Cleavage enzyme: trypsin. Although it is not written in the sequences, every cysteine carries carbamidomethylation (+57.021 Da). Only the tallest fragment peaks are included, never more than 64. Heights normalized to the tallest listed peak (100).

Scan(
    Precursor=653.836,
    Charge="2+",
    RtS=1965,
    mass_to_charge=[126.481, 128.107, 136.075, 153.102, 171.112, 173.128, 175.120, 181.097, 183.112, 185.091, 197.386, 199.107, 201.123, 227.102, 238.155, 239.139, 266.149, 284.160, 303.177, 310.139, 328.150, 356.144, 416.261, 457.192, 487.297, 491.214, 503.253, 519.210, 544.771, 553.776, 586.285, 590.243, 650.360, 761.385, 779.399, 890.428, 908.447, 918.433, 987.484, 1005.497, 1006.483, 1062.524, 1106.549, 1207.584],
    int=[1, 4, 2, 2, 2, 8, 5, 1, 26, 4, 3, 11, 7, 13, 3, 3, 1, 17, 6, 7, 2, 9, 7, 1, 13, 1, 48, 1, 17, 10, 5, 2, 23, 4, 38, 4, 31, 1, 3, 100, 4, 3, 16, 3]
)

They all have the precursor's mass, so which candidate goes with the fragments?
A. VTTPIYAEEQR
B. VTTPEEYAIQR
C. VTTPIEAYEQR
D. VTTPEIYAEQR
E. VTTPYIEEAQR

B. In terms of matched b and y ions, the counts are 9 for A, 13 for B, 9 for C, 10 for D and 9 for E.

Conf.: 99%
Peak assignments:
  175.120 y1+
  303.177 y2+
  416.261 y3+
  487.297 y4+
  650.360 y5+
  779.399 y6+
  908.447 y7+
  1005.497 y8+
  503.253 y8++
  1106.549 y9+
  553.776 y9++
  1207.584 y10+
  201.123 b2+
  761.385 y6-H2O+
  890.428 y7-H2O+
  987.484 y8-H2O+
  544.771 y9-H2O++
  183.112 b2-H2O+
  284.160 b3-H2O+
  173.128 a2+
  171.112 int. TP-CO
  181.097 int. TP-H2O
  199.107 int. TP
  227.102 int. PE
  310.139 int. TPE-H2O
  328.150 int. TPE
  356.144 int. PEE
  457.192 int. TPEE
  519.210 int. PEEY
  590.243 int. PEEYA
  136.075 Y immonium